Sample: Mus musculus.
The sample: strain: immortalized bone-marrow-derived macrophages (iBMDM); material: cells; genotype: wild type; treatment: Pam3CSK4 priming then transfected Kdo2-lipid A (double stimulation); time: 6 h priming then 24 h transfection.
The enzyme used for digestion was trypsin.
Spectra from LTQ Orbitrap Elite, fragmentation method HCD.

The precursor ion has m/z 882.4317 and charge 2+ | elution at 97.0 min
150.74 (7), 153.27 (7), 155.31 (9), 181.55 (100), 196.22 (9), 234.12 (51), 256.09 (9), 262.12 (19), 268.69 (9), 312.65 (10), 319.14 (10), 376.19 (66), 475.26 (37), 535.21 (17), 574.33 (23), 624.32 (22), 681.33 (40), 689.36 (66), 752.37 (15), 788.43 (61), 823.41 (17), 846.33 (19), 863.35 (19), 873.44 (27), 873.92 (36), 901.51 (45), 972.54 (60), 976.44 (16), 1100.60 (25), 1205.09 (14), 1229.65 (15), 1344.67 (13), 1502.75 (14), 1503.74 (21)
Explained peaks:
y(3): 376.19
y(4): 475.26
y(5): 574.33
y(6): 689.36
y(7): 788.43
y(8): 901.51
y(9): 972.54
y(10): 1100.60
y(11): 1229.65
y(12): 1344.67
y(14): 1502.75
b(2): 262.12
b(3): 319.14
b(5): 535.21
b(8): 863.35
b(9): 976.44
b(8)-NH3: 846.33
a(2): 234.12
prec-NH3++: 873.92
y(14) M+1: 1503.74
Possible sequences:
1) [Carbamidomethyl]-GFGTDEQAIVDVVSNR (0.55)